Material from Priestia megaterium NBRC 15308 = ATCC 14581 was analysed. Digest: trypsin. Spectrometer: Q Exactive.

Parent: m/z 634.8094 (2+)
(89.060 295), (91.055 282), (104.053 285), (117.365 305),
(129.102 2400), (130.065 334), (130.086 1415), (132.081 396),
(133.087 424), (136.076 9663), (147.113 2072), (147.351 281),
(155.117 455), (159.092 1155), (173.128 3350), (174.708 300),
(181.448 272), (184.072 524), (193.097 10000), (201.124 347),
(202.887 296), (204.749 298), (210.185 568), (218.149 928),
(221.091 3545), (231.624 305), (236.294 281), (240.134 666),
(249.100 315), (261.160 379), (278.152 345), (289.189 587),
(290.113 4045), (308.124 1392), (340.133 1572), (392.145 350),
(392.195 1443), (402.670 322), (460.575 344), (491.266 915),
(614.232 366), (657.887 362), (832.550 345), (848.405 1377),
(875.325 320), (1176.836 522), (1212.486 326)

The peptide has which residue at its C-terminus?
Lysine (K).

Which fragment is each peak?
  147.113 y1 +K
  218.149 y2 +A
  289.189 y3 +A
  392.195 y4 +C
  491.266 y5 +V
  848.405 y8 +GNW
  221.091 b2 +GY
  308.124 b3 +S
  129.102 y1-18
  130.086 y1-17
  201.124 y2-17
  290.113 b3-18
  193.097 a2
  136.076 Y immonium
  159.092 W immonium

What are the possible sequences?
GYSLGNWVCAAK (confident)

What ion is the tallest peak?
Identity of m/z 193.097: a2 - the first 2 residues (GY), charge 1+, minus CO.

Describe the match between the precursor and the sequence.
m/z (calc) = 634.8082; error = +1.8 ppm.